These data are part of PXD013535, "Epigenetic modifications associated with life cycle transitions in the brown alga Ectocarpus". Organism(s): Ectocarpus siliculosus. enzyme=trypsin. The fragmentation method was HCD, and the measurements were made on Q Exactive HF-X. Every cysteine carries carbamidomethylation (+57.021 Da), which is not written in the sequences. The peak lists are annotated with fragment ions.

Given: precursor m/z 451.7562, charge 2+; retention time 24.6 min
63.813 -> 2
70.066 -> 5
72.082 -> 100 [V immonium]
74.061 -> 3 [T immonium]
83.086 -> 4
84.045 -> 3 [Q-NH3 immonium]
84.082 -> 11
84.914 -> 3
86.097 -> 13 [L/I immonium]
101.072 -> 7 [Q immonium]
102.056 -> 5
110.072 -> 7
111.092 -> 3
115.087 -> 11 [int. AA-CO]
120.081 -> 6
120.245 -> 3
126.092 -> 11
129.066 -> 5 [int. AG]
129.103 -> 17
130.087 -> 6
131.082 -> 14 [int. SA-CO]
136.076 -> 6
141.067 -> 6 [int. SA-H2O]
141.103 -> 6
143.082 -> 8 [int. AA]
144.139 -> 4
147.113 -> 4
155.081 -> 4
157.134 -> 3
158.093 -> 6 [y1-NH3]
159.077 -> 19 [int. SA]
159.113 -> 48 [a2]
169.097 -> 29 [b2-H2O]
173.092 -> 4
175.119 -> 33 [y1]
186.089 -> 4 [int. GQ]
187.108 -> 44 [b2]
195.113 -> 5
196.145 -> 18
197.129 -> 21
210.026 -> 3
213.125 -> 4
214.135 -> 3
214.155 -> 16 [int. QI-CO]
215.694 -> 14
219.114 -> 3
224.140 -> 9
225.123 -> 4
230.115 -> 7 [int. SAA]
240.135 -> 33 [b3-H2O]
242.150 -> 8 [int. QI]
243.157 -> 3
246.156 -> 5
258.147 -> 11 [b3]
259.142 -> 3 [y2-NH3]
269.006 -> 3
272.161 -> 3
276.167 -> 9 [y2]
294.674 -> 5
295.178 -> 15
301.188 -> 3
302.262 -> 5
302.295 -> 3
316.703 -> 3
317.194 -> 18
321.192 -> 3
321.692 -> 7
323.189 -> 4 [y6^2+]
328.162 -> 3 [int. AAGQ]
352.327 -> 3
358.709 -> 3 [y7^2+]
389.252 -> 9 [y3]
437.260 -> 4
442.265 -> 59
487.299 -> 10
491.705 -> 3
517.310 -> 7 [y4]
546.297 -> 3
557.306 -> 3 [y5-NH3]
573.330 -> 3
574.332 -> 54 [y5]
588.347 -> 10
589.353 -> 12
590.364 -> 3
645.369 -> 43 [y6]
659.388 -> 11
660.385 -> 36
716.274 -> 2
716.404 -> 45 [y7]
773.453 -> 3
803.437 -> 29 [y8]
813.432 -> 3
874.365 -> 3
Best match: VSAAGQITR (99%)
Modified residues: none; Calculated mass: 901.4981 Da; Precursor error: -0.3 ppm; Species: Ectocarpus siliculosus; Measured neutral mass: 901.498 Da; Order taken from the database: none